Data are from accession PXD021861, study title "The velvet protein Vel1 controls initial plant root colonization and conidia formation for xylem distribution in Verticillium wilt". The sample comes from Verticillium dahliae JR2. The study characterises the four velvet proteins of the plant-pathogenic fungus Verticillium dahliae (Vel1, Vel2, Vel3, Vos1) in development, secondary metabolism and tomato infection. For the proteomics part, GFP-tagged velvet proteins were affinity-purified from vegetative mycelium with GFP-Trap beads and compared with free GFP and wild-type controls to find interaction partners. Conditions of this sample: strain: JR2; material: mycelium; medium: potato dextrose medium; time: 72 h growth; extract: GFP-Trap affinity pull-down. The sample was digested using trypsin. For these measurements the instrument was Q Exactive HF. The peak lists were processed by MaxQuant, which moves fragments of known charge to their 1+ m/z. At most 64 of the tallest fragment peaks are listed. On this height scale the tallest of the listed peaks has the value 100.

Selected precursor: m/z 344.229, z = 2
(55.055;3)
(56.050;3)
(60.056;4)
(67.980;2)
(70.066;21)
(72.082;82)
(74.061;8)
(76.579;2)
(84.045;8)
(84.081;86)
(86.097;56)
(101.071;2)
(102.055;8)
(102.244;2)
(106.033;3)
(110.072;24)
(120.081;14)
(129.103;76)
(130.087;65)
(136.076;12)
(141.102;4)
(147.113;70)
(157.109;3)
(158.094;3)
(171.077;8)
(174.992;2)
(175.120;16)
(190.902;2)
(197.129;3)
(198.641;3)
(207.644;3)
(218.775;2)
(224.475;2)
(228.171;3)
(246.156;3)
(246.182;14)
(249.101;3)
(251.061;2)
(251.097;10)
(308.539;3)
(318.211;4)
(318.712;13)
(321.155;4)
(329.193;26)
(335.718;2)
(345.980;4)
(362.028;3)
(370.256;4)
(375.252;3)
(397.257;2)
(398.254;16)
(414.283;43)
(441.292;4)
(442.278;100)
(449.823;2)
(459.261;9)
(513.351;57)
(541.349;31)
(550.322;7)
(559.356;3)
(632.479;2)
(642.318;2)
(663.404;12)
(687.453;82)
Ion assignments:
147.113  y(1) +K
246.182  y(2) +V
559.356  y(6)
442.278  b(5)
541.349  b(6) +V
129.103  y(1)-H2O
130.087  y(1)-NH3
228.171  y(2)-H2O
414.283  a(5)
513.351  a(6)
335.718  precursor-NH3^2
687.453  precursor
72.082  immonium V
84.081  immonium K-NH3
Best match: KGAKGVK (confidence 55%); alternatively something else (confidence 45%)
Measured neutral mass: 686.443 Da